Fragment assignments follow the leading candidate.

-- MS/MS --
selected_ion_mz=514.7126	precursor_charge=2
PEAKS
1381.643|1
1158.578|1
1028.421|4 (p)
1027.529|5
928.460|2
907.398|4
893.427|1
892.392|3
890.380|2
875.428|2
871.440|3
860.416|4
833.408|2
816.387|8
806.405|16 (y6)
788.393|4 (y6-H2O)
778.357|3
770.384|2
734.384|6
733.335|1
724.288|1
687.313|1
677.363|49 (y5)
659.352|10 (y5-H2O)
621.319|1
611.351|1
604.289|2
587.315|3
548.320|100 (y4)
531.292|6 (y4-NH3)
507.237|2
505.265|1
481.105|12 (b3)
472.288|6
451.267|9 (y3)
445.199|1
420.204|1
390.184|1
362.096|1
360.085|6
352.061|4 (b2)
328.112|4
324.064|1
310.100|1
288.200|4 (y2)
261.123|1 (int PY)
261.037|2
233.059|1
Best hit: C(cys)EEPYLR (prob. 0.90)
Modified residues: cysteinylation on C1; Chemical formula: C42H65N11O15S2; Calculated mass: 1027.4103 Da; Precursor error: +0.3 ppm; Share of listed intensity explained: 72%; Bonds covered: 5 of 6; Protein match: Fibulin-5 (FBLN5, Q9UBX5); Organism: Homo sapiens; Observed mass: 1027.411 Da; Residues the ladder does not order: L6-R7

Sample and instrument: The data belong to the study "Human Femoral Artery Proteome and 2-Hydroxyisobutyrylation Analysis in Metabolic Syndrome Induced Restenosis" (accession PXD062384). Sample species: Homo sapiens. Enzyme: trypsin. Instrument: timsTOF Pro. Note that fragments of known charge are reported as if singly charged.